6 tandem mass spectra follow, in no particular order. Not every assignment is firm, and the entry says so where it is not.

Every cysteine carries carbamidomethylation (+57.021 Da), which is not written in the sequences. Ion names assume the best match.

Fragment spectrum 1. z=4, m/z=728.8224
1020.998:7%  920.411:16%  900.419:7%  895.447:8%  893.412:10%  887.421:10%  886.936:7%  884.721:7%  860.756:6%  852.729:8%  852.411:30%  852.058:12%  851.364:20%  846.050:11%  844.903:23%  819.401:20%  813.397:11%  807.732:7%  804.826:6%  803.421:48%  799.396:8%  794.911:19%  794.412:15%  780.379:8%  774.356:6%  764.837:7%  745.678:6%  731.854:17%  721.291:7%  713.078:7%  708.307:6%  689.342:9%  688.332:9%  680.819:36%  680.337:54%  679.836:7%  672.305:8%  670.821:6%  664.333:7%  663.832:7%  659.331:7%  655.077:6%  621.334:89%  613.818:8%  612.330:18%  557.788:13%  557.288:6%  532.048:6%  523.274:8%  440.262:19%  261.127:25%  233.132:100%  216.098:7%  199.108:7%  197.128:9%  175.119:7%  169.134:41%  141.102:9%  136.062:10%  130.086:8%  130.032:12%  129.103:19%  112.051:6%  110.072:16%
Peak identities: none made
First choice: unidentified

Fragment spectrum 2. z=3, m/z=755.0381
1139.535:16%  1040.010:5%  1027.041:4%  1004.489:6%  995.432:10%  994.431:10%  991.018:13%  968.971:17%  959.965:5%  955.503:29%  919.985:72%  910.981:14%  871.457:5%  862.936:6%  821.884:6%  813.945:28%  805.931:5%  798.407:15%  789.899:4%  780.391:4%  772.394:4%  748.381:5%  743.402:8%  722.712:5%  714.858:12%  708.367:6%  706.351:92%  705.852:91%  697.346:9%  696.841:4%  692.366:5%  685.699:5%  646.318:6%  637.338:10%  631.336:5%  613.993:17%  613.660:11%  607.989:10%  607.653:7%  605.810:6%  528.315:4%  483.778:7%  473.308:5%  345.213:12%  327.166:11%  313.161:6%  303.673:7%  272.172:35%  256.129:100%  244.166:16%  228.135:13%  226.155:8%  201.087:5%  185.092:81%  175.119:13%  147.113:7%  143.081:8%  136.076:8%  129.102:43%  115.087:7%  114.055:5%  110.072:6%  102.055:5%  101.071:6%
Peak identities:
102.055 imm(E)
114.055 b1
115.087 int(AA-28)
129.102 y1-18
143.081 int(AA)
147.113 y1
185.092 b2
226.155 y2-18
228.135 a3
244.166 y2
256.129 b3
327.166 b4
345.213 y3
473.308 y4
813.945 y14-98^2+
862.936 y14^2+
871.457 y15-98^2+
919.985 y16-98^2+
955.503 y17-98^2+
968.971 y16^2+
991.018 y18-98^2+
1004.489 y17^2+
1040.010 y18^2+
First choice: (ac)-AAAAPDSRVS(ph)EEENLKKTPK
Estimated confidence: leaning
Other possibilities: (ac)-AAAAPDS(ph)RVSEEENLKKTPK (doubtful)

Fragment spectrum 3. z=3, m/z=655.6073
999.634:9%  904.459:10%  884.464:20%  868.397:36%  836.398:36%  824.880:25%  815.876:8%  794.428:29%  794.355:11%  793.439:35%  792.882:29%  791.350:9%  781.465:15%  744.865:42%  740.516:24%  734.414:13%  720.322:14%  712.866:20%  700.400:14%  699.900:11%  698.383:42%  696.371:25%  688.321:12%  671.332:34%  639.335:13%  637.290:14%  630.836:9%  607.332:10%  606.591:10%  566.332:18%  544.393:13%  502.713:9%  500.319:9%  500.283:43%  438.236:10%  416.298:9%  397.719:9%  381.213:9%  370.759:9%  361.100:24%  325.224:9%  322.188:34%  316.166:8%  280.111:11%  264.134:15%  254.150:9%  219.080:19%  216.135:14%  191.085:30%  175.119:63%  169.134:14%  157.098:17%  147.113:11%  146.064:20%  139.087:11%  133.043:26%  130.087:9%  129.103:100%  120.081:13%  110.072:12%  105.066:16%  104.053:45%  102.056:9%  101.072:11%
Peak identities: none made
First choice: none found

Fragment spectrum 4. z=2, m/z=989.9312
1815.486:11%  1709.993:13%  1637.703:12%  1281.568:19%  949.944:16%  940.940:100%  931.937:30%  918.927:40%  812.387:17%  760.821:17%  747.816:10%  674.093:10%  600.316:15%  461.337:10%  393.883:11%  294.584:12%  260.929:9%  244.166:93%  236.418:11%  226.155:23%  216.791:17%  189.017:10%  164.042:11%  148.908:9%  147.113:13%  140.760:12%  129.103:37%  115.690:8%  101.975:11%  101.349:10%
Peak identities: none made
First choice: unassigned

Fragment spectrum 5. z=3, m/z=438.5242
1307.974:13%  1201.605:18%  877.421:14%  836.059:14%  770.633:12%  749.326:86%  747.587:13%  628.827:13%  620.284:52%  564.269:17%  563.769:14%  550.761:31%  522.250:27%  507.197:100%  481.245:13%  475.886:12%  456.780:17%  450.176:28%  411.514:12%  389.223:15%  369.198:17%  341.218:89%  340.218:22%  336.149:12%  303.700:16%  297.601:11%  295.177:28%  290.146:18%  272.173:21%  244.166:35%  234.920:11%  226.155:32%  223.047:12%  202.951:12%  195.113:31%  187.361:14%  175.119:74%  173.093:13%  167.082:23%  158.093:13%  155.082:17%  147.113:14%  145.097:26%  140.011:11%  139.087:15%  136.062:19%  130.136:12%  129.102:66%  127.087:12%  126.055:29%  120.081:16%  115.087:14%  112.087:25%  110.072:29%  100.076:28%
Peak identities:
112.087 imm(R-17)
145.097 a2
155.082 b2-18
158.093 y1-17
173.093 b2
175.119 y1
290.146 y2
450.176 y3
507.197 y4
522.250 y9-98^2+
620.284 y5
749.326 y6
877.421 y7
First choice: ATS(ph)PKELGCDR
Estimated confidence: confident

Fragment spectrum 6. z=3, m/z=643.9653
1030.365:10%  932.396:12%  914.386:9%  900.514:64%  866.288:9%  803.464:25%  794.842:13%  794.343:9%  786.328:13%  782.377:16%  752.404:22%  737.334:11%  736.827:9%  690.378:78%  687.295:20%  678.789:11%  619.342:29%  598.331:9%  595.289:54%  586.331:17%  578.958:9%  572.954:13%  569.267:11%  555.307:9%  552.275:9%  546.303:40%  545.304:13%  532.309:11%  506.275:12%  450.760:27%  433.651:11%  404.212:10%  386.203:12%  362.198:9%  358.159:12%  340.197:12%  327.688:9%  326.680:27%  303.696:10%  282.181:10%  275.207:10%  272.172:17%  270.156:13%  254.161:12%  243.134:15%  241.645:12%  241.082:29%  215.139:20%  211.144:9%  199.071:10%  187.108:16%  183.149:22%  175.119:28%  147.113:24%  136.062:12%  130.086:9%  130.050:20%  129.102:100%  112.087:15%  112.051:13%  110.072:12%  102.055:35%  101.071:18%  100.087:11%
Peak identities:
101.071 imm(Q)
102.055 a1
129.102 y1-18
130.050 b1
130.086 y1-17
147.113 y1
241.082 b2-18
282.181 int(PLA)
386.203 y3-18
404.212 y3
450.760 y8^2+
506.275 y9-17^2+
532.309 y4
619.342 y5
690.378 y6
803.464 y7
900.514 y8
932.396 b9-98
1030.365 b9
First choice: (ac)-SESSSKS(ph)SQPLASKQEK
Estimated confidence: doubtful
Other possibilities: (ac)-SESSS(ph)KSSQPLASKQEK (doubtful); (ac)-SESSSKSS(ph)QPLASKQEK (doubtful); (ac)-SESS(ph)SKSSQPLASKQEK (doubtful)

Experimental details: Biological source: Homo sapiens. The instrument used was Q Exactive HF.